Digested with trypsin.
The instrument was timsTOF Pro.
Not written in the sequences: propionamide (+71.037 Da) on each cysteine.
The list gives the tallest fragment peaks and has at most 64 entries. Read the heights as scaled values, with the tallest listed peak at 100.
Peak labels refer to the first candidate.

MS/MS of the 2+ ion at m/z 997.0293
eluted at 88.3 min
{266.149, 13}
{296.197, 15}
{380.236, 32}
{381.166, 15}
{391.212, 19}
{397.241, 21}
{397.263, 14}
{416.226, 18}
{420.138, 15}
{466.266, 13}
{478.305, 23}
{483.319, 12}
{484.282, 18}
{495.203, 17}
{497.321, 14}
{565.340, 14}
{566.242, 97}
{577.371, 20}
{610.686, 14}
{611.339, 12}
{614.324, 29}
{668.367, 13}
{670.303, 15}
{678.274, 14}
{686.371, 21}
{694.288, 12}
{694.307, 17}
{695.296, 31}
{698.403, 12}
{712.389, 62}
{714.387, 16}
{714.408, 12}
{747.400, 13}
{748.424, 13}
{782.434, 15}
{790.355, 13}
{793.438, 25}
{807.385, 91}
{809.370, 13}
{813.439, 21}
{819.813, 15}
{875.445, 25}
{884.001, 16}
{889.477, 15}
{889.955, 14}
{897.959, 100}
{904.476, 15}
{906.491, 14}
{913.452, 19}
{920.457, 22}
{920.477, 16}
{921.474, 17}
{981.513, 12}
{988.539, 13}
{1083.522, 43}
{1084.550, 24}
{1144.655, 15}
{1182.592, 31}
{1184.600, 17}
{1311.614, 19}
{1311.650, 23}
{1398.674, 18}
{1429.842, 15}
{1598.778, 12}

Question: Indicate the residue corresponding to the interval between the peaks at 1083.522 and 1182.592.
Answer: The gap equals 99.070 and corresponds to valine (V), which has a residue mass of 99.068.

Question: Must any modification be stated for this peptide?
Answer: No.

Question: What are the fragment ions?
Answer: 897.959 (y15++), 566.242 (y4+), 807.385 (y6+), 1083.522 (y8+), 1182.592 (y9+), 793.438 (b8-H2O+), 1311.650 (y10+), 397.241 (PVSL internal), 577.371 (b6-H2O+), 1398.674 (y11+), 694.307 (y5+), 921.474 (y7+ 13C), 920.477 (y7+), 296.197 (b3+), 420.138 (CNM internal), 790.355 (y6-NH3+), 1598.778 (y13+)

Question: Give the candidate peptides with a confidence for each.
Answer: VVPVSLSEVYLLQCNMK
Confidence: 99%
Close rivals: none close

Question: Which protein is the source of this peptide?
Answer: Protein TANC2 (TANC2, Q9HCD6), residues 678 to 694.

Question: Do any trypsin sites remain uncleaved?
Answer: No missed cleavages.

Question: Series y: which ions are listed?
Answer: y4, y5, y6, y7, y8, y9, y10, y11, y13 and y15.